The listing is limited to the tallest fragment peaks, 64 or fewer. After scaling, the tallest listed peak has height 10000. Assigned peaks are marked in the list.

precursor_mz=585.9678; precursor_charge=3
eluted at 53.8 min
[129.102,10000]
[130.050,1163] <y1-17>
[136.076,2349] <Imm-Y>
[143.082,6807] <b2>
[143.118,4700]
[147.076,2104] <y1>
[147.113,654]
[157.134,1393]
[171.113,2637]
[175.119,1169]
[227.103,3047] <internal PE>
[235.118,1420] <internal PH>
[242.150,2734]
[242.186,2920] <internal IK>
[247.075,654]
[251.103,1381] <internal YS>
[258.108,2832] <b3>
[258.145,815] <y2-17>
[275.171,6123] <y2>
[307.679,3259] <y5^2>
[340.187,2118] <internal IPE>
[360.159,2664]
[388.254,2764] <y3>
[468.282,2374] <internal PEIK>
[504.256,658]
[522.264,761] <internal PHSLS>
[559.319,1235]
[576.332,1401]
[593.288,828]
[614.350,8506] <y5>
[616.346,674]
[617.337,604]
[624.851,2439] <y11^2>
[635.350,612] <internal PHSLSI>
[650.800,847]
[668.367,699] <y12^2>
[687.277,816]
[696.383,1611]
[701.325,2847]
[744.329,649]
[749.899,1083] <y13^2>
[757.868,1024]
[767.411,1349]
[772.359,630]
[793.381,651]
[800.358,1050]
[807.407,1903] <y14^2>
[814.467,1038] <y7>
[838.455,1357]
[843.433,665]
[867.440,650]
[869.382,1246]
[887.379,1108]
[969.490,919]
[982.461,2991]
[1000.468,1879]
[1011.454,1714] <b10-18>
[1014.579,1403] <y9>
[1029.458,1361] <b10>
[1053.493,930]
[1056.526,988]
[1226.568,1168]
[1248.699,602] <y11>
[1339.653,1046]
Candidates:
#1 AADYSPHSLSIPEIKQ: high, 99%
Mods: none
Molecular formula: C78H122N20O26
Matched intensity: 52%
Bonds covered: 11 of 15
Protein match: AIPR protein (Pden_2090, A1B3T8)
Location: 585-600
Species: Paracoccus denitrificans
Order taken from the database: P6-H7, S8-L9, P12-E13

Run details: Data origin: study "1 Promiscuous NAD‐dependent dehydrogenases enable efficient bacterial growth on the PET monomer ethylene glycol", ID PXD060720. Species sampled: Paracoccus denitrificans SD1. Experimental condition: material: cells. Cleaved with trypsin. Instrument: Orbitrap Exploris 480 (fragmentation by HCD).